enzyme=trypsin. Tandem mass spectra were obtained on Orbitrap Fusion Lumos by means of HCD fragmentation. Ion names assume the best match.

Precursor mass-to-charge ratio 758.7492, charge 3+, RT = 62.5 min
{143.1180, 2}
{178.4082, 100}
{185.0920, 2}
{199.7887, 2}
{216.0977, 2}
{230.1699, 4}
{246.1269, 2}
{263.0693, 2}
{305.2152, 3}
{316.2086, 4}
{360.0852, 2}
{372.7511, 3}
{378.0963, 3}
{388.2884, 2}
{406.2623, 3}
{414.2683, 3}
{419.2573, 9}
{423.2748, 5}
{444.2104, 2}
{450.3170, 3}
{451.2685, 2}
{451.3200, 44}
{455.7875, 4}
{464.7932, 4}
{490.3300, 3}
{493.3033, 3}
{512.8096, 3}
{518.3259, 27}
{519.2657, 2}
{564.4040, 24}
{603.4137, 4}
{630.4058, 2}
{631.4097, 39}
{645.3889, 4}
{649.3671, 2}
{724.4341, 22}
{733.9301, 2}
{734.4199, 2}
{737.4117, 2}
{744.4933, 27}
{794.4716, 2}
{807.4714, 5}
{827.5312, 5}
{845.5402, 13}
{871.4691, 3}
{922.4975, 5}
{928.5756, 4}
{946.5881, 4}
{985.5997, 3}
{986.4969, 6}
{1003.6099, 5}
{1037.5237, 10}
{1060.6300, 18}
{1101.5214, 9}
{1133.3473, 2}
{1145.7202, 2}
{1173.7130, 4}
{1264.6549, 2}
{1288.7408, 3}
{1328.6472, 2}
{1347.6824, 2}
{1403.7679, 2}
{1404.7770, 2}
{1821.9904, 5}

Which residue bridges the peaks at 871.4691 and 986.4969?
The distance between the peaks is 115.0278, which fits the residue mass of aspartate (D), 115.0269.

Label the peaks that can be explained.
y1 +K[+304.2071] = 451.3200; y2 +L = 564.4040; y3 +C[+57.0215] = 724.4341; y4 +M[+15.9949] = 871.4691; y5 +D = 986.4969; y6 +D = 1101.5214; y9 +GGI = 1328.6472; b1 +[+304.2071]-N = 419.2573; b2 +V = 518.3259; b3 +I = 631.4097; b4 +L = 744.4933; b5 +T = 845.5402; b6 +T = 946.5881; b7 +G = 1003.6099; b8 +G = 1060.6300; b9 +I = 1173.7130; b10 +D = 1288.7408; b11 +D = 1403.7679; y4-64 = 807.4714; y5-64 = 922.4975; y6-64 = 1037.5237; y9-64 = 1264.6549; b5-18 = 827.5312; b6-18 = 928.5756; b7-18 = 985.5997; a2 = 490.3300; a3 = 603.4137; a9 = 1145.7202; p-64^3+ = 737.4117; internal-TGG = 216.0977; internal-DM[+15.9949] = 263.0693; internal-DDM[+15.9949] = 378.0963; whole tag = 305.2152; b11 isotope = 1404.7770

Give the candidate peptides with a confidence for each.
1. [+304.2071]-NVILTTGGIDDM[+15.9949]C[+57.0215]LK[+304.2071]: very high, 99%